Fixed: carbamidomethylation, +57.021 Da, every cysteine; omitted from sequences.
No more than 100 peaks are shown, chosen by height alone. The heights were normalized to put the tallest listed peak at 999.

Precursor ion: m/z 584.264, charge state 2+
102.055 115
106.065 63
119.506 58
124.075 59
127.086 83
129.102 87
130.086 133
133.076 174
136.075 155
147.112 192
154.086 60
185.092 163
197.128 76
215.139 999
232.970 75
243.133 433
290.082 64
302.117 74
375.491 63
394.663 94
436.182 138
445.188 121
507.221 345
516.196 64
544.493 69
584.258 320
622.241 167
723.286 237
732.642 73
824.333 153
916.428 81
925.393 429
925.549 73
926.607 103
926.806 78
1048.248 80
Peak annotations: 102.055 = immonium E, 129.102 = y1-H2O, 130.086 = y1-NH3, 147.112 = y1, 215.139 = a2, 243.133 = b2, 436.182 = y3, 507.221 = y4, 584.258 = precursor++, 622.241 = y5, 723.286 = y6, 824.333 = y7, 925.393 = y8
ID: LETTTDACEK
Estimated confidence: 99%
PTMs: only the fixed ones
Theoretical neutral mass: 1166.5125 Da
Matched intensity: 65%
Backbone bonds with an ion: 7 of 9
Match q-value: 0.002
Residues whose order the peaks leave open: L1-E2, C8-E9

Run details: Digestion: trypsin. What were the spectra measured on? Q Exactive. The software merged each recognised isotope cluster into one peak at charge 1.